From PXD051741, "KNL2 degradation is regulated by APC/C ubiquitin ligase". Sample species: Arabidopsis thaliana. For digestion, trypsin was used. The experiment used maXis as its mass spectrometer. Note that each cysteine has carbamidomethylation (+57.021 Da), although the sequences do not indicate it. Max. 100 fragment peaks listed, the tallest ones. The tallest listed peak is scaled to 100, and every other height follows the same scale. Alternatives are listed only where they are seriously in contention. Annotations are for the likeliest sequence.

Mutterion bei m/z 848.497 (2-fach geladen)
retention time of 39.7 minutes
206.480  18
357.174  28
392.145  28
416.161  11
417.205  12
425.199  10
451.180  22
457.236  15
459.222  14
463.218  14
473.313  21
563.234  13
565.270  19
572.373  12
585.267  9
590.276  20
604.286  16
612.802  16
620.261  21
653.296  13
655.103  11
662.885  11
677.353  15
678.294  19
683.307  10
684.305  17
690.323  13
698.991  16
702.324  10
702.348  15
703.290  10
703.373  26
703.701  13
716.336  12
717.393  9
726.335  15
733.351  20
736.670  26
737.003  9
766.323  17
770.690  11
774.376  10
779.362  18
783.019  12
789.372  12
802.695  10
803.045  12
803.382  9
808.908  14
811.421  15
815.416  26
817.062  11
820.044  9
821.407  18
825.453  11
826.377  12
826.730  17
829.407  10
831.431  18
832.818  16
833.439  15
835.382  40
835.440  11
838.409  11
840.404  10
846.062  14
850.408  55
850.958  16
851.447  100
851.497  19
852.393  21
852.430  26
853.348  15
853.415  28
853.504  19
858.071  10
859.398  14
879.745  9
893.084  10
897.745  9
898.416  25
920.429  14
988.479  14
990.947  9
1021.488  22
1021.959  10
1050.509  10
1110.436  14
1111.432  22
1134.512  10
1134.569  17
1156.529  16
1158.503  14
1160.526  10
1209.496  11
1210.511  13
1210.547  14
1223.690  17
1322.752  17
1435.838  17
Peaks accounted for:
473.313: y4+
565.270: b5+
572.373: y5+
702.324: b6+
815.416: b7+
1223.690: b11+
1322.752: b12+
1435.838: b13+
Interpretation: HAIQDHLPIVVVINK
Chance of being right: 0.90
Modifications: none; Chemical formula: C78H130N22O20; Monoisotopic mass: 1694.9832 Da; Backbone bonds with an ion: 7 of 14; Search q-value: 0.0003